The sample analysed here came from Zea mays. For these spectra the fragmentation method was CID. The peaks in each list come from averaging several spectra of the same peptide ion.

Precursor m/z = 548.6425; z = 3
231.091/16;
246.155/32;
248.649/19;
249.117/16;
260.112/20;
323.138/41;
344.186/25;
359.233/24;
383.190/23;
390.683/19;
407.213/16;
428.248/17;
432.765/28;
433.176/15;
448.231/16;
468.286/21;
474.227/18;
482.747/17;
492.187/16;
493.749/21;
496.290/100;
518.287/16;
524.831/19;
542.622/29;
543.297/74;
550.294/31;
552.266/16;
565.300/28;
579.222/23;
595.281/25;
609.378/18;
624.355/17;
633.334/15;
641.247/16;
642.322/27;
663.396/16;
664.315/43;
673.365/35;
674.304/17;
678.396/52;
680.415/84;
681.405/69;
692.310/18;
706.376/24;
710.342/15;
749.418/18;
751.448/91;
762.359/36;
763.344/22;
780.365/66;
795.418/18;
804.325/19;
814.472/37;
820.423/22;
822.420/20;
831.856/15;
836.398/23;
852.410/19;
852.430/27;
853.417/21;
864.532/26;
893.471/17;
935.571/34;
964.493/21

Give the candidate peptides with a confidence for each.
QGHWSLALAALHIAR
Reliability: 99%

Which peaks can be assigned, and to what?
496.290 is y4, 751.448 is y7, 680.415 is y6, 780.365 is b7, 323.138 is b3, 762.359 is b7-H2O, 935.571 is y9, 246.155 is y2, 542.622 is prec-H2O+++, 432.765 is y8++, 864.532 is y8, 359.233 is y3, 579.222 is b5-NH3, 763.344 is b7-NH3, 964.493 is b9, 468.286 is y9++, 248.649 is y4++, 524.831 is y10++, 390.683 is b7++, 474.227 is b9-NH3++, 692.310 is b6-NH3, 749.418 is y14-H2O++, 609.378 is y5, 482.747 is b9++, 893.471 is b8, 663.396 is y6-NH3, 492.187 is b4-NH3

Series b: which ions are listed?
b3, b7, b8 and b9.